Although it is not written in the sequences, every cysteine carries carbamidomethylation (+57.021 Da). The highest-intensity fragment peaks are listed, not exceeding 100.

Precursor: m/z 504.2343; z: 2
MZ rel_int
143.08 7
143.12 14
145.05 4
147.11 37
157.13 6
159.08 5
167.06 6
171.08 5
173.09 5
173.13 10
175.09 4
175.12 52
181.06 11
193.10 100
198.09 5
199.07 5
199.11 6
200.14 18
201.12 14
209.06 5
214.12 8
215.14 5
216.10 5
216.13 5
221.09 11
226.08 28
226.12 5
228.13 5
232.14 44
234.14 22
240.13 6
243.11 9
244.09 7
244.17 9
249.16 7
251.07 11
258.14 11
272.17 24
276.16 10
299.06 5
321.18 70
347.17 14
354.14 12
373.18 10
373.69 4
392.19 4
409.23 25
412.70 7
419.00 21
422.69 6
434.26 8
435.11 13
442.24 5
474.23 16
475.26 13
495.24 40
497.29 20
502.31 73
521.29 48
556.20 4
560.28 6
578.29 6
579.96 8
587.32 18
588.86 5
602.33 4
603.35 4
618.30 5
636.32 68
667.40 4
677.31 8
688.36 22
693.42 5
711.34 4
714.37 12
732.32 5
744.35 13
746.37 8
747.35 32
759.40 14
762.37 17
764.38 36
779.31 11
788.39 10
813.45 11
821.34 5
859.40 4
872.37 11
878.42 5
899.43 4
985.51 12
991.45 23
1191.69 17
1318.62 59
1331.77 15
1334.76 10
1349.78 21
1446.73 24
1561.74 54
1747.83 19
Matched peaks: 321.18: y3; 636.32: y6; 521.29: y5; 147.11: y1; 764.38: y7; 747.35: y7-NH3; 226.08: b2-H2O; 234.14: y2; 354.14: b3-H2O; 434.26: y4; 746.37: y7-H2O; 244.09: b2; 216.13: y2-H2O; 216.10: a2; 878.42: y8; 373.69: y7-H2O 2+; 556.20: b5-H2O
Best candidate: ENQDSISSK - near certain
Mods: none; Monoisotopic mass: 1006.4567 Da; Precursor error: -2.6 ppm; Matched intensity: 25%; Cleavages seen: 8 of 8; From protein: Albumin (ALB, P02768); Location: 290-298; Neutral mass: 1006.454 Da; Order not shown by the fragments: none

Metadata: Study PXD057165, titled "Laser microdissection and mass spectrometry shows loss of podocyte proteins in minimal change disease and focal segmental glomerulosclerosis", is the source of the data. Sample: Homo sapiens. Experimental condition: material: kidney glomeruli (laser-microdissected, FFPE biopsy); clinical group: membranous nephropathy. Digestion of the proteins employed trypsin. MS instrument: Q Exactive.